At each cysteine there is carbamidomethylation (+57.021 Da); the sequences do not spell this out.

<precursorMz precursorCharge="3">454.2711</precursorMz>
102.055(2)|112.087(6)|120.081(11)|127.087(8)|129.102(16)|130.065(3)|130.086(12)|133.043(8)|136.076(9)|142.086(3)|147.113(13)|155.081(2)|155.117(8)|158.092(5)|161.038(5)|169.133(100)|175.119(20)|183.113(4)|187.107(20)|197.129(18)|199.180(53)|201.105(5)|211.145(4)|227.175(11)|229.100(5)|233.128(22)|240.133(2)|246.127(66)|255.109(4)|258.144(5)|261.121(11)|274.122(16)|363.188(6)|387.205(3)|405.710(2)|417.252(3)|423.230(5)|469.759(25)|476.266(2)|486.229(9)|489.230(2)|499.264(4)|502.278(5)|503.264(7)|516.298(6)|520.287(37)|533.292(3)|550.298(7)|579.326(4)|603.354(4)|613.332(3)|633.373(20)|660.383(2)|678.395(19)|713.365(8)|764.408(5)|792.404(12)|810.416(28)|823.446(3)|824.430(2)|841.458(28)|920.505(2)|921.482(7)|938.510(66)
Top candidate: LLPVPYVRFEK (confidence 0.99)
PTMs: none
Elemental formula: C67H105N15O15
Precursor mass error: +0.0 ppm
Bond coverage: 6 of 10
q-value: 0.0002
Measured neutral mass: 1359.791 Da
Identified fragments: 938.510 y7 | 199.180 a2 | 841.458 y6 | 469.759 y7^2 | 678.395 y5 | 129.102 y1-18 | 147.113 y1 | 130.086 y1-17 | 792.404 int(PYVRFE) | 120.081 imm(F) | 227.175 b2 | 136.076 imm(Y) | 921.482 y7-17 | 112.087 imm(R-17) | 258.144 y2-18 | 579.326 y4 | 823.446 y6-18 | 824.430 y6-17 | 920.505 y7-18 | 102.055 imm(E) | 660.383 y5-18

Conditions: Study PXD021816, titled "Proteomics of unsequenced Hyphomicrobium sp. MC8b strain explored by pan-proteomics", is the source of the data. The analysed material came from Hyphomicrobium sp. MC8b. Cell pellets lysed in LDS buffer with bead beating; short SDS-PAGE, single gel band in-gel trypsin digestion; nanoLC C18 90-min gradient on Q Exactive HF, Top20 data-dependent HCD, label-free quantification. The sample: strain: MC8b; material: cells; medium: mineral minimal medium; time: exponential phase; genome: PRJEB40967. Digestion of the proteins employed trypsin. Instrument for these spectra: Q Exactive HF.